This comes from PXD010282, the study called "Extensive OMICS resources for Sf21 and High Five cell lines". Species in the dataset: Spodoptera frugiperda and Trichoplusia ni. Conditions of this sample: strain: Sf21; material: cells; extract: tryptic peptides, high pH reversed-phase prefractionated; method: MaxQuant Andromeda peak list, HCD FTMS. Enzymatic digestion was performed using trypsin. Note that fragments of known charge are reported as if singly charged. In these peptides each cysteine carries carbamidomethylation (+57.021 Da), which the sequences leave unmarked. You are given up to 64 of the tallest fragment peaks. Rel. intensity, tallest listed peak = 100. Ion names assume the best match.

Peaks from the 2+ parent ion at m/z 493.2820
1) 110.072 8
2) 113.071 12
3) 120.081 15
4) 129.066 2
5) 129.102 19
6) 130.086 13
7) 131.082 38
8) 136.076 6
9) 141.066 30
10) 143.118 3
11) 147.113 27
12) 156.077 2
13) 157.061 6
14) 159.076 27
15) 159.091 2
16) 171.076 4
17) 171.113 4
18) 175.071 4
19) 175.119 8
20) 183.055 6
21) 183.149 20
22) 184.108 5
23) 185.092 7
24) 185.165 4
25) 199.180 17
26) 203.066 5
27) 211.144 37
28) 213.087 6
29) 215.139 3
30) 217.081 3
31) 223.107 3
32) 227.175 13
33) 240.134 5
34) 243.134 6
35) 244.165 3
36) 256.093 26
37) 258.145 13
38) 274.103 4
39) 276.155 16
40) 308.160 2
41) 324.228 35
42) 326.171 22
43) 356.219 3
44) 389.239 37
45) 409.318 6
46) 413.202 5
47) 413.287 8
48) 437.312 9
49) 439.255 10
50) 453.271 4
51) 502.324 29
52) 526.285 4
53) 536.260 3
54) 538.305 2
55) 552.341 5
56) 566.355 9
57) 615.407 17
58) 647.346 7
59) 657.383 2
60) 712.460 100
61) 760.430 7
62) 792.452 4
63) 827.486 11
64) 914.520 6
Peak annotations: 147.113 is y1+ +K, 276.155 is y2+ +E, 389.239 is y3+ +L, 502.324 is y4+ +I, 615.407 is y5+ +L, 712.460 is y6+ +P, 827.486 is y7+ +D, 914.520 is y8+ +S, 159.076 is b2+ +AS, 274.103 is b3+ +D, 129.102 is y1-H2O+, 130.086 is y1-NH3+, 258.145 is y2-H2O+, 141.066 is b2-H2O+, 256.093 is b3-H2O+, 131.082 is a2+, 175.071 is int. SD-CO, 183.149 is int. PL-CO, 185.092 is int. DP-CO, 199.180 is int. LI-CO, 203.066 is int. SD, 211.144 is int. PL, 213.087 is int. DP, 215.139 is int. LE-CO, 227.175 is int. LI, 243.134 is int. LE, 324.228 is int. PLI, 326.171 is int. DPL, 356.219 is int. ILE, 413.202 is int. SDPL, 437.312 is int. PLIL, 439.255 is int. DPLI, 566.355 is int. PLILE
Best candidate: ASDPLILEK, near certain, 99%
Modifications: none | Formula: C44H76N10O15 | Monoisotopic mass: 984.5492 Da | Explained intensity: 80% | Bonds covered: 8 of 8 | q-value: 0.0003 | Species: Spodoptera frugiperda | Precursor neutral mass: 984.549 Da | Order taken from the database: none